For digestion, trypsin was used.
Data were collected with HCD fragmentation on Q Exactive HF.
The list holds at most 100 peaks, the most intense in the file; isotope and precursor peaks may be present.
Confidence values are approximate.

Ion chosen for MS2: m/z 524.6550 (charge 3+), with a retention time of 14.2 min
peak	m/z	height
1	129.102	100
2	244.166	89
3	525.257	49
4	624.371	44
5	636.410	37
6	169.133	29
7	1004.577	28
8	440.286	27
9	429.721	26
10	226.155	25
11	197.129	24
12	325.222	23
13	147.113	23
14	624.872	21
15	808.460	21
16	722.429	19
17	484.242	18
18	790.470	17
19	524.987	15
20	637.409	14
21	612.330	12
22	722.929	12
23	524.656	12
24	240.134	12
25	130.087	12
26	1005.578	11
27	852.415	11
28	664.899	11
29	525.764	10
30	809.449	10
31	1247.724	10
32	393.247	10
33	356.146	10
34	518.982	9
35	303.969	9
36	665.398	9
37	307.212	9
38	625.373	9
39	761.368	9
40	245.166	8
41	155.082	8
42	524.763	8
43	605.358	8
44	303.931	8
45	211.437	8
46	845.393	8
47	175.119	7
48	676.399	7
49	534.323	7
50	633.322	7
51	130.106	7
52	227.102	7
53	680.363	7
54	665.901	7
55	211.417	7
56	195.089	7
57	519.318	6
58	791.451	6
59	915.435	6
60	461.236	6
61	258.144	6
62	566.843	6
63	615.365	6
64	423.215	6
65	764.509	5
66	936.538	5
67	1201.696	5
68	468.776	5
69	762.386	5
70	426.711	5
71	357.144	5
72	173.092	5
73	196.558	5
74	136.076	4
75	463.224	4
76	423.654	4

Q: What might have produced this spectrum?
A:
* KPVPEEKKPVPVPK: 99%

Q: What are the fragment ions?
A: [(129.102, "y1-H2O"), (244.166, "y2"), (624.371, "y11²⁺"), (636.410, "y6"), (169.133, "internal PV-CO"), (440.286, "y4"), (226.155, "b2"), (197.129, "internal PV"), (325.222, "b3"), (147.113, "y1"), (624.872, "y11²⁺+i"), (808.460, "b7"), (722.429, "y13²⁺"), (484.242, "internal PEEK"), (524.987, "p³⁺+i"), (637.409, "y6+i"), (612.330, "internal PEEKK"), (722.929, "y13²⁺+i"), (524.656, "p³⁺"), (240.134, "internal EK-H2O"), (130.087, "y1-NH3"), (664.899, "b12²⁺"), (1247.724, "y11"), (393.247, "internal PVPV"), (356.146, "internal PEE"), (518.982, "p-NH3³⁺"), (665.398, "b12²⁺+i"), (307.212, "b3-H2O"), (625.373, "y11²⁺+2i"), (245.166, "y2+i"), (130.106, "y1-H2O+i"), (227.102, "internal PE"), (680.363, "b6"), (665.901, "b12²⁺+2i"), (519.318, "p-NH3³⁺+i"), (258.144, "internal EK"), (566.843, "b10²⁺"), (615.365, "b11²⁺"), (764.509, "y7"), (936.538, "b8"), (468.776, "b8²⁺")]